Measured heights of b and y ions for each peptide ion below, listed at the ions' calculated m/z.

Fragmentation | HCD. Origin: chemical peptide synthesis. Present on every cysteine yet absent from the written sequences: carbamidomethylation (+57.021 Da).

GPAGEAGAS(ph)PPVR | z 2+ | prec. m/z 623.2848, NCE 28
#1 155.081: 330 "b2"
#2 175.119: 280 "y1"
#3 226.119: 300 "b3"
#4 283.140: 140 "b4"
#5 371.240: 50 "y3"
#6 412.183: 290 "b5"
#7 468.293: 999 "y4"
#8 483.220: 220 "b6"
#9 611.278: 70 "b8"
#10 635.291: 140 "y5"
#11 706.328: 90 "y6"
#12 763.350: 549 "y7"
#13 834.387: 669 "y8"
#14 963.430: 90 "y9"
#15 1020.451: 420 "y10"
#16 1091.488: 240 "y11"

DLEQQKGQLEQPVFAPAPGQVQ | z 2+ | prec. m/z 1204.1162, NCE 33
#1 147.076: 30 "y1"
#2 229.118: 70 "b2"
#3 246.145: 20 "y2"
#4 358.161: 40 "b3"
#5 374.203: 20 "y3"
#6 431.225: 10 "y4"
#7 486.219: 50 "b4"
#8 528.278: 999 "y5"
#9 599.315: 60 "y6"
#10 614.278: 80 "b5"
#11 649.323: 30 "b11(2+)"
#12 696.367: 400 "y7"
#13 697.849: 20 "b12(2+)"
#14 742.373: 20 "b6"
#15 767.405: 140 "y8"
#16 799.394: 50 "b7"
#17 856.436: 10 "b15(2+)"
#18 927.453: 80 "b8"
#19 1040.537: 40 "b9"
#20 1081.547: 10 "b20(2+)"
#21 1110.594: 40 "y11"
#22 1169.580: 40 "b10"
#23 1297.638: 70 "b11"
#24 1493.759: 20 "b13"

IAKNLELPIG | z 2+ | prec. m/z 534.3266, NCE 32
#1 185.128: 70 "b2"
#2 189.123: 110 "y2"
#3 286.176: 999 "y3"
#4 313.223: 40 "b3"
#5 335.200: 40 "b6(2+)"
#6 391.742: 70 "b7(2+)"
#7 399.260: 80 "y4"
#8 427.266: 100 "b4"
#9 440.269: 120 "b8(2+)"
#10 540.350: 100 "b5"
#11 669.393: 380 "b6"
#12 782.477: 859 "b7"
#13 879.530: 40 "b8"
#14 883.525: 70 "y8"
#15 954.562: 50 "y9"

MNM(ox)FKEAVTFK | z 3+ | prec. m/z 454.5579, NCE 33
#1 147.113: 999 "y1"
#2 246.091: 210 "b2"
#3 247.652: 20 "y4(2+)"
#4 294.181: 779 "y2"
#5 393.126: 170 "b3"
#6 395.229: 909 "y3"
#7 411.740: 120 "y7(2+)"
#8 434.688: 20 "b7(2+)"
#9 485.274: 140 "y8(2+)"
#10 494.297: 320 "y4"
#11 540.195: 30 "b4"
#12 558.792: 360 "y9(2+)"
#13 565.334: 519 "y5"
#14 615.813: 619 "y10(2+)"
#15 668.289: 30 "b5"
#16 694.377: 629 "y6"
#17 797.332: 40 "b6"
#18 822.472: 290 "y7"
#19 868.369: 40 "b7"
#20 969.540: 270 "y8"

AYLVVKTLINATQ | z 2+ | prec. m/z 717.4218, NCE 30
#1 147.076: 999 "y1"
#2 235.108: 500 "b2"
#3 248.124: 639 "y2"
#4 319.161: 60 "y3"
#5 348.192: 579 "b3"
#6 433.204: 60 "y4"
#7 447.260: 300 "b4"
#8 546.329: 90 "b5"
#9 558.345: 30 "b10(2+)"
#10 593.863: 30 "b11(2+)"
#11 775.471: 110 "b7"
#12 888.515: 190 "y8"
#13 987.583: 140 "y9"
#14 1001.639: 130 "b9"
#15 1086.652: 70 "y10"
#16 1115.682: 40 "b10"
#17 1186.719: 50 "b11"
#18 1199.736: 70 "y11"

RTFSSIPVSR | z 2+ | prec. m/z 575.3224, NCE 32
#1 175.119: 999 "y1"
#2 262.151: 60 "y2"
#3 395.216: 50 "b7(2+)"
#4 458.272: 270 "y4"
#5 571.356: 80 "y5"
#6 658.388: 130 "y6"
#7 692.373: 959 "b6"
#8 745.420: 180 "y7"
#9 888.494: 260 "b8"
#10 892.489: 350 "y8"
#11 975.526: 390 "b9"
#12 993.536: 649 "y9"

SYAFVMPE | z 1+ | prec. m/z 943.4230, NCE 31
#1 245.113: 969 "y2"
#2 251.103: 220 "b2"
#3 322.140: 999 "b3"
#4 376.154: 400 "y3"
#5 469.208: 719 "b4"
#6 568.277: 260 "b5"

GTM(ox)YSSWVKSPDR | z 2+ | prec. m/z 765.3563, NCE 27
#1 159.076: 40 "b2"
#2 175.119: 500 "y1"
#3 306.112: 290 "b3"
#4 387.199: 470 "y3"
#5 469.175: 60 "b4"
#6 474.231: 999 "y4"
#7 487.756: 40 "y8(2+)"
#8 531.272: 120 "y9(2+)"
#9 556.207: 140 "b5"
#10 602.326: 689 "y5"
#11 612.804: 160 "y10(2+)"
#12 643.239: 40 "b6"
#13 686.322: 569 "y11(2+)"
#14 701.394: 519 "y6"
#15 736.846: 130 "y12(2+)"
#16 829.319: 90 "b7"
#17 887.473: 450 "y7"
#18 928.387: 150 "b8"
#19 974.505: 569 "y8"
#20 1056.482: 50 "b9"
#21 1061.537: 689 "y9"
#22 1143.514: 180 "b10"
#23 1224.601: 480 "y10"
#24 1355.594: 140 "b12"
#25 1371.636: 50 "y11"

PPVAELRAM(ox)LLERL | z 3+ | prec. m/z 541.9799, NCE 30
#1 132.102: 20 "y1"
#2 195.113: 40 "b2"
#3 288.203: 40 "y2"
#4 294.181: 40 "b3"
#5 365.218: 20 "b4"
#6 417.246: 10 "y3"
#7 494.261: 50 "b5"
#8 509.297: 40 "y8(2+)"
#9 530.330: 30 "y4"
#10 547.805: 10 "b10(2+)"
#11 565.839: 180 "y9(2+)"
#12 604.347: 10 "b11(2+)"
#13 630.361: 80 "y10(2+)"
#14 643.414: 20 "y5"
#15 665.879: 609 "y11(2+)"
#16 668.868: 20 "b12(2+)"
#17 715.413: 380 "y12(2+)"
#18 763.940: 999 "y13(2+)"

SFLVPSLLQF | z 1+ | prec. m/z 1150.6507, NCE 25
#1 235.108: 30 "b2"
#2 294.145: 40 "y2"
#3 348.192: 190 "b3"
#4 407.229: 20 "y3"
#5 447.260: 90 "b4"
#6 520.313: 10 "y4"
#7 544.313: 20 "b5"
#8 704.398: 999 "y6"
#9 744.429: 90 "b7"
#10 803.466: 90 "y7"
#11 857.513: 130 "b8"
#12 916.550: 20 "y8"
#13 985.572: 100 "b9"

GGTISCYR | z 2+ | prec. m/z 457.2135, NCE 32
#1 175.119: 100 "y1"
#2 216.098: 90 "b3"
#3 338.182: 50 "y2"
#4 498.213: 110 "y3"
#5 585.245: 999 "y4"
#6 698.329: 210 "y5"
#7 799.377: 20 "y6"

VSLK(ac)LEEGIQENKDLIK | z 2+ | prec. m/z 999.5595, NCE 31
#1 147.113: 250 "y1"
#2 187.108: 80 "b2"
#3 260.197: 160 "y2"
#4 373.281: 150 "y3"
#5 470.297: 619 "b4"
#6 488.308: 120 "y4"
#7 583.381: 150 "b5"
#8 712.424: 80 "b6"
#9 730.446: 80 "y6"
#10 841.467: 140 "b7"
#11 849.967: 340 "y14(2+)"
#12 859.488: 270 "y7"
#13 906.509: 430 "y15(2+)"
#14 950.025: 130 "y16(2+)"
#15 987.547: 430 "y8"
#16 1100.631: 130 "y9"
#17 1157.652: 999 "y10"
#18 1268.673: 80 "b11"
#19 1286.695: 759 "y11"
#20 1415.738: 879 "y12"
#21 1528.822: 799 "y13"

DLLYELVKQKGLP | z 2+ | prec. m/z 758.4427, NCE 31
#1 116.071: 470 "y1"
#2 229.118: 999 "b2"
#3 229.155: 70 "y2"
#4 342.202: 779 "b3"
#5 385.250: 70 "y7(2+)"
#6 414.271: 80 "y4"
#7 505.266: 220 "b4"
#8 506.314: 40 "y9(2+)"
#9 542.330: 50 "y5"
#10 587.845: 140 "y10(2+)"
#11 615.858: 20 "b10(2+)"
#12 634.308: 250 "b5"
#13 644.387: 350 "y11(2+)"
#14 670.425: 190 "y6"
#15 700.911: 290 "b12(2+)"
#16 747.392: 160 "b6"
#17 769.493: 140 "y7"
#18 846.461: 100 "b7"
#19 882.577: 120 "y8"
#20 1011.620: 130 "y9"
#21 1102.614: 60 "b9"
#22 1174.683: 110 "y10"
#23 1230.709: 40 "b10"
#24 1287.731: 50 "b11"
#25 1400.815: 50 "b12"